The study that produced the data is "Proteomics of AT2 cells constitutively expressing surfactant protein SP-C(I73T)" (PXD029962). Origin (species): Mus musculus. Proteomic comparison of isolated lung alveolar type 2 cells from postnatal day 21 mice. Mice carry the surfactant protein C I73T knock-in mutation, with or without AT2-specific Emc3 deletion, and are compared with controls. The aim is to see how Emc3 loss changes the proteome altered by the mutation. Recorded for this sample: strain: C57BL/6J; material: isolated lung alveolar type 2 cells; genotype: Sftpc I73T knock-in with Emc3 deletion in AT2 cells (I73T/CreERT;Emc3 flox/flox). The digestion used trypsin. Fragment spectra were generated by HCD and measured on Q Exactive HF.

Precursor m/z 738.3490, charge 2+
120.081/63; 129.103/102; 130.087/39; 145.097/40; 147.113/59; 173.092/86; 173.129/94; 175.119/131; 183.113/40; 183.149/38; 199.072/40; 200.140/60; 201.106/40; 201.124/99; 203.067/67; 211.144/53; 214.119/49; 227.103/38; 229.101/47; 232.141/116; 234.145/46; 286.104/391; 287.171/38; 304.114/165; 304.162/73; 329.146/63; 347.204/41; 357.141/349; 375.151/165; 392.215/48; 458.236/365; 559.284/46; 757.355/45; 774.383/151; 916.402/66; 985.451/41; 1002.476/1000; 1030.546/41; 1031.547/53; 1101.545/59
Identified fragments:
y1: 175.119
y2: 304.162
y6: 774.383
y8: 1002.476
y9: 1101.545
b2: 203.067
b3: 304.114
b4: 375.151
y6-NH3: 757.355
y8-NH3: 985.451
b3-H2O: 286.104
b4-H2O: 357.141
int. TA-CO: 145.097
int. TA: 173.092
int. PL-CO: 183.149
int. PM-CO: 201.106
int. PL: 211.144
int. PM: 229.101
ID: SDTAVPMPLMEER
How sure: almost certain, 99%
Formula: C61H102N16O22S2
Theoretical neutral mass: 1474.6796 Da
Error: +2.6 ppm
Share of listed intensity explained: 65%
Cleavages seen: 7 of 12
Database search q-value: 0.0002
Protein match: Queuosine 5'-phosphate N-glycosylase/hydrolase (QNG1, G3X8U3)
Residues: 134-146
Taxon: Mus musculus